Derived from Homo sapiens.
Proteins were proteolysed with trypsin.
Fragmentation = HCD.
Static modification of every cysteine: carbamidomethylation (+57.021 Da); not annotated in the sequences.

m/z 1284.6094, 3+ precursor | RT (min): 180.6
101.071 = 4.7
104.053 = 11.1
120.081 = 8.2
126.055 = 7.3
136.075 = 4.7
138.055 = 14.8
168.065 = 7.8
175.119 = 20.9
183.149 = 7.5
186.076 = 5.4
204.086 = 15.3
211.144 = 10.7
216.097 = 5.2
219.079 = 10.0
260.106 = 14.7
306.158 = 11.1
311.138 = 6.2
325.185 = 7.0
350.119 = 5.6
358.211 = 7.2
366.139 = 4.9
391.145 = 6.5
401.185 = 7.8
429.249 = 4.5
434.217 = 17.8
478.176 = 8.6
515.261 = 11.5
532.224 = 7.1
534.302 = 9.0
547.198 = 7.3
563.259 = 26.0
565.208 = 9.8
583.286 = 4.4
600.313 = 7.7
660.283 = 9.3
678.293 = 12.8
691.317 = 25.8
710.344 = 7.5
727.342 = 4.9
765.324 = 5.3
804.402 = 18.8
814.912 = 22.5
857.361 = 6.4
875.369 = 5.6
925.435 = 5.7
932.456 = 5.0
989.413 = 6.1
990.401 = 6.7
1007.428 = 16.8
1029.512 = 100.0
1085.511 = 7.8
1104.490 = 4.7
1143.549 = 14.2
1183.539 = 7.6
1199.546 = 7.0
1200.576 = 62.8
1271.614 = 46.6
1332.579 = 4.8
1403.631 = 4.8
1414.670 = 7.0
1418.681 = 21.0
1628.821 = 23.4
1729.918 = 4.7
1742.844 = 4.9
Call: SMMQSLSQNPDLAAQMMLNSPLFTANPQLQEQMR selected as M+1
Certainty: highly likely, 85%
Competing matches: none
Mods: none
Elemental formula: C161H264N46O53S5
Theoretical neutral mass: 3849.7980 Da
Cleavages seen: 18 of 33
Residues the ladder does not order: S1-M2, Q8-N9, P10-L12, A14-A25
Fragment matches: 101.07 immonium Q | 104.05 immonium M | 120.08 immonium F | 175.12 y1+ | 183.15 internal-PL-CO | 211.14 internal-PL | 216.10 internal-QS | 219.08 b2+ | 260.11 internal-MQ | 306.16 y2+ | 350.12 b3+ | 358.21 internal-PLF | 391.15 internal-MMQ | 434.22 y3+ | 478.18 b4+ | 515.26 y8++ | 547.20 b5-H2O+ | 563.26 y4+ | 565.21 b5+ | 660.28 b6-H2O+ | 678.29 b6+ | 691.32 y5+ | 765.32 b7+ | 804.40 y6+ | 875.37 b8-H2O+ | 932.46 y7+ | 989.41 b9-H2O+ | 990.40 b9-NH3+ | 1007.43 b9+ | 1029.51 y8+ | 1143.55 y9+ | 1332.58 b12+ | 1403.63 b13+ | 1742.84 y15-NH3+